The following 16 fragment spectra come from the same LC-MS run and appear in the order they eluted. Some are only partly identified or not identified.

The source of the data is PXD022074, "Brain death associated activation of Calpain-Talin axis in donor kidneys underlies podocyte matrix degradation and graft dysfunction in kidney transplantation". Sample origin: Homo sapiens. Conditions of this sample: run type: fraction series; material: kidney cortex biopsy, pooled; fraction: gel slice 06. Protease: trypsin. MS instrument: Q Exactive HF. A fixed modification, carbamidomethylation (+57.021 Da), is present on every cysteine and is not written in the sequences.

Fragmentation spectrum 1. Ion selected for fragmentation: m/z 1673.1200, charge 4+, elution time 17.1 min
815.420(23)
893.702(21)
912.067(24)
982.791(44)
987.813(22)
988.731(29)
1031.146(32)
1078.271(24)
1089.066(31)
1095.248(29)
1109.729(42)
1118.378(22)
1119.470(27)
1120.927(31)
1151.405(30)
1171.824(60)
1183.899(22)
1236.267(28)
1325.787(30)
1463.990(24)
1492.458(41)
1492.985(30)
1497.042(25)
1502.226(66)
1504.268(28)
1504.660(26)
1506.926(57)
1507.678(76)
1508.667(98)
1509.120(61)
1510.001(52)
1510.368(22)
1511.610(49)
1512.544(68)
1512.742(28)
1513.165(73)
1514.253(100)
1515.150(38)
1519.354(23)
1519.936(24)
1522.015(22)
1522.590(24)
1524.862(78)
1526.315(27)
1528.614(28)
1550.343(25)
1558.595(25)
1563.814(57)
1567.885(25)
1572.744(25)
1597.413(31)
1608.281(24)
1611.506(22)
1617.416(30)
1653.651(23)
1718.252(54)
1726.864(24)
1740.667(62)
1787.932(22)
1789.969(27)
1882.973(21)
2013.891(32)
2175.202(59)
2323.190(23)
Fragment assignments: none
Possible peptides: not identified
Measured neutral mass: 6688.451 Da

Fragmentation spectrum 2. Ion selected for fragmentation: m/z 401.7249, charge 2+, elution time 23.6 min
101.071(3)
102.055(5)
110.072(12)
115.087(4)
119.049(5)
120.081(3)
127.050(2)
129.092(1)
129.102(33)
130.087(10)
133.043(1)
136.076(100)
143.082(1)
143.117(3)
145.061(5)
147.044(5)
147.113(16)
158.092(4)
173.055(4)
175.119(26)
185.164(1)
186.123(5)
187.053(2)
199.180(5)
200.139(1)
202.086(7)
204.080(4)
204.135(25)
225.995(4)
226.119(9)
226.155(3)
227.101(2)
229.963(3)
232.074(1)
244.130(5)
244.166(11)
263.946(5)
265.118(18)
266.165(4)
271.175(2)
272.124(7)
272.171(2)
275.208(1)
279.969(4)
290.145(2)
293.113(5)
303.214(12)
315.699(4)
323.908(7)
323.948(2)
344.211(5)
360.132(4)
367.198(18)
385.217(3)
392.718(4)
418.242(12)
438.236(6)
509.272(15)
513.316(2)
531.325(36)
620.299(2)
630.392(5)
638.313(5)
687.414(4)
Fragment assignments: none
Possible peptides: unidentified
Measured neutral mass: 801.435 Da

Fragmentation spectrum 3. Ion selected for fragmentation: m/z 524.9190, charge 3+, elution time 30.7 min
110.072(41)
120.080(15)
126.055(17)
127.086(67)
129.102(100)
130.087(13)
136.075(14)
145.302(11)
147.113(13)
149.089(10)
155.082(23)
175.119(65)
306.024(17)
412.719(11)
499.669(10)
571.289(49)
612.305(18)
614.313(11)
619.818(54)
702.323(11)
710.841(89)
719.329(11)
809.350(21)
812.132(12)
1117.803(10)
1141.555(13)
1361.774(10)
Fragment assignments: none
Possible peptides: unknown
Measured neutral mass: 1571.735 Da

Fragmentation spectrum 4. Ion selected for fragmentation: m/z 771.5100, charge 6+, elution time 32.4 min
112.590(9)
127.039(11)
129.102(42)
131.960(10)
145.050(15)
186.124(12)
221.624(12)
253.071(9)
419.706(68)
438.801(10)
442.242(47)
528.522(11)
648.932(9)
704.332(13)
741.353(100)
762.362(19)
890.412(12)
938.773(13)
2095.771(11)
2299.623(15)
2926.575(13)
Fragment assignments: none
Possible peptides: unknown
Measured neutral mass: 4623.016 Da

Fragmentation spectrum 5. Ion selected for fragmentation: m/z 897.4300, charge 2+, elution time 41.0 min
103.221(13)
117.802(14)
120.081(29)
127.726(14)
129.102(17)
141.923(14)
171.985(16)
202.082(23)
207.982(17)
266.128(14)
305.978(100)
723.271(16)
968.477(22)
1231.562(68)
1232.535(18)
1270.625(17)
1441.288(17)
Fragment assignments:
- y11, 1231.56
- b2 +NS, 202.08
- b11, 1232.54
- y1-18, 129.10
- F immonium, 120.08
Possible peptides:
- NSLTFPDDNDISKEAK, possible, 60%
- another sequence or form, possible, 40%
Measured neutral mass: 1792.845 Da

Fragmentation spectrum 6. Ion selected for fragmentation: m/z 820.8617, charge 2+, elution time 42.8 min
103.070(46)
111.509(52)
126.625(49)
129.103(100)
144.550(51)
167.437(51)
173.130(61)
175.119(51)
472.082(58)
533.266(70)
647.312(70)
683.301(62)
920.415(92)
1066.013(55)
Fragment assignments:
- y1 +R, 175.12
- y5, 533.27
- y6 +N, 647.31
- y8 +SW, 920.42
- a2, 173.13
Possible peptides:
- LSCSCISWNPSSSR, probable, 90%
Matched intensity: 40%
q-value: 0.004
Species: Homo sapiens
Measured neutral mass: 1639.709 Da

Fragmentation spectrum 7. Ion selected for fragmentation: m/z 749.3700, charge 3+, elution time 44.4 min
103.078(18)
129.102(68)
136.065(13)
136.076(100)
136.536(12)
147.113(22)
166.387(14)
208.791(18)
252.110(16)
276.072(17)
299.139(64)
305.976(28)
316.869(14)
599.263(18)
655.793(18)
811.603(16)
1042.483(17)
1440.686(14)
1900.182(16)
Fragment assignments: none
Possible peptides: not identified
Measured neutral mass: 2245.088 Da

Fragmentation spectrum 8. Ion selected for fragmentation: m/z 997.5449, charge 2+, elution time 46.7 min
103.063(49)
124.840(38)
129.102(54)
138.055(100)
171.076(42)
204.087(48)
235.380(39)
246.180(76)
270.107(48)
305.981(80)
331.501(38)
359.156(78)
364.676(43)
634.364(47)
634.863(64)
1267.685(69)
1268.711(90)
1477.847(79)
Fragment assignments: none
Possible peptides: unknown
Measured neutral mass: 1993.075 Da

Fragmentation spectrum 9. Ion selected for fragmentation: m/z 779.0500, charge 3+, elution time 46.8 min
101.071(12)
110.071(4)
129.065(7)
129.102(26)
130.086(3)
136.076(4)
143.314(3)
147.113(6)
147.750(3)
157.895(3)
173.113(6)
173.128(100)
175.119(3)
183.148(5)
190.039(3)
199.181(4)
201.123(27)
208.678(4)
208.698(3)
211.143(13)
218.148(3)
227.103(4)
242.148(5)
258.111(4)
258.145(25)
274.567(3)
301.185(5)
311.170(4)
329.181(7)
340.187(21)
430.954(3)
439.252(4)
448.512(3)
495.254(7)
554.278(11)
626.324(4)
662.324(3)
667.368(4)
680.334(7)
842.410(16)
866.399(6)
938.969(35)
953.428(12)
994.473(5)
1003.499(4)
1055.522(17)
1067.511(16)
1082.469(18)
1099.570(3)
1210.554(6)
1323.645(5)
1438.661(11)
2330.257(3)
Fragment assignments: none
Possible peptides: unknown
Measured neutral mass: 2334.128 Da

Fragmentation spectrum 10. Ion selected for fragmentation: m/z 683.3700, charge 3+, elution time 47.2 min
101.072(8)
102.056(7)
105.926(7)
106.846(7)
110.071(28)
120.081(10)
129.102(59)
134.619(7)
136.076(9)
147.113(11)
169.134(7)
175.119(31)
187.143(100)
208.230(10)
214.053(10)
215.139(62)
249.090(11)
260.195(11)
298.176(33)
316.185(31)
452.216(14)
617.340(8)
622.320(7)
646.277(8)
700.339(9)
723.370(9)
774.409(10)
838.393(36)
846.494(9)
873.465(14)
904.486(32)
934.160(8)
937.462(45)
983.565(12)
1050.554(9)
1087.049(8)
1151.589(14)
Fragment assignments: none
Possible peptides: unidentified
Measured neutral mass: 2047.088 Da

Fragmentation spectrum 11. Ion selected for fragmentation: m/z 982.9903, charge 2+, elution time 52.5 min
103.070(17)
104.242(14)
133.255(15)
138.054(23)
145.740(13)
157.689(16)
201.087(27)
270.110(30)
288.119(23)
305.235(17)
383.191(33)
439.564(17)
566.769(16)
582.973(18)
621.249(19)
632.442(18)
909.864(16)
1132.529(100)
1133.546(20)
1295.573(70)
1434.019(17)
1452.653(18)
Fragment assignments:
- y10, 1132.53
- y10(2+), 566.77
- b2 +AE, 201.09
- b3 +S, 288.12
- b3-18, 270.11
- b4-18, 383.19
Possible peptides:
- AESLIGVYPEQGDCVISK, possible, 60%
- another sequence or form, possible, 40%
Measured neutral mass: 1963.966 Da

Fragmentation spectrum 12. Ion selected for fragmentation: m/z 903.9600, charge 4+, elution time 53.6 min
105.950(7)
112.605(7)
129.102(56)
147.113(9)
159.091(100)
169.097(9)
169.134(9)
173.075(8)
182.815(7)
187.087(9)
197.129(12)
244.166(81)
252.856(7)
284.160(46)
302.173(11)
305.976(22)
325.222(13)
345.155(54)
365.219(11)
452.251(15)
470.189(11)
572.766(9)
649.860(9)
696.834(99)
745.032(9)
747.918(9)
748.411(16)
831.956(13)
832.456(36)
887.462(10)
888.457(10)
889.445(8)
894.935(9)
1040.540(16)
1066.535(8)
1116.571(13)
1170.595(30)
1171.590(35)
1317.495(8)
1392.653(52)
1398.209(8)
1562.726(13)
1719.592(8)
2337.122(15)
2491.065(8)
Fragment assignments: none
Possible peptides: not identified
Measured neutral mass: 3611.811 Da

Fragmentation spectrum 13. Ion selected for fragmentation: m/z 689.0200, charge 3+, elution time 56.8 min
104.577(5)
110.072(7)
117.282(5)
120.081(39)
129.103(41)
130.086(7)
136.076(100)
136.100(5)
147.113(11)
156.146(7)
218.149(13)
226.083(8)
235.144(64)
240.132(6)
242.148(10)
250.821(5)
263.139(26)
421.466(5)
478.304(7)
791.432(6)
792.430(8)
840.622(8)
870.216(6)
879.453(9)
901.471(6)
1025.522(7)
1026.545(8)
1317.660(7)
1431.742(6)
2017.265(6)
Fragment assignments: none
Possible peptides: no reliable match
Measured neutral mass: 2064.038 Da

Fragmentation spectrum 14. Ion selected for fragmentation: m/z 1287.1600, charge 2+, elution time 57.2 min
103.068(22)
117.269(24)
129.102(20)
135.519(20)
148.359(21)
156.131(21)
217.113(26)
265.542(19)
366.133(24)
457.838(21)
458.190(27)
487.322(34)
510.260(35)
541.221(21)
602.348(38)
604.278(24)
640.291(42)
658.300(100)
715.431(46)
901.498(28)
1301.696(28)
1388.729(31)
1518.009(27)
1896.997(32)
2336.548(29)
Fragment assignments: none
Possible peptides: no peptide assigned
Measured neutral mass: 2572.305 Da

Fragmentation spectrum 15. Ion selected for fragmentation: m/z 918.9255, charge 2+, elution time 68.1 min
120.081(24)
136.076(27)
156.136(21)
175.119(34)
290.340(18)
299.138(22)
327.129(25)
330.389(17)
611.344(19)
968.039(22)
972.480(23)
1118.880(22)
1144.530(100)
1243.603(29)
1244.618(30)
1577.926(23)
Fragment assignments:
- y1 +R, 175.12
- y7, 972.48
- y9 +GD, 1144.53
- y10 +V, 1243.60
- F immonium, 120.08
- Y immonium, 136.08
Possible peptides:
- ESETFVGDYTLSFWR, probable, 90%
Matched intensity: 52%
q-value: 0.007
Species: Homo sapiens
Measured neutral mass: 1835.836 Da

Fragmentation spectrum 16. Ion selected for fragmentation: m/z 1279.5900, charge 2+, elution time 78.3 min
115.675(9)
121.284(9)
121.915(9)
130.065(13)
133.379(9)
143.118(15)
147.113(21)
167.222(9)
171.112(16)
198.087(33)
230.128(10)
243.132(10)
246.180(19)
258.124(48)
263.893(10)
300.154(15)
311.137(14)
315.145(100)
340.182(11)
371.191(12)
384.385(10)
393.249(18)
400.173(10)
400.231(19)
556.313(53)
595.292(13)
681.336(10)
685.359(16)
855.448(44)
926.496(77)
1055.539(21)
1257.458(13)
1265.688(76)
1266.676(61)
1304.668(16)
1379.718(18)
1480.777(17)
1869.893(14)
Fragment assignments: none
Possible peptides: no peptide assigned
Measured neutral mass: 2557.165 Da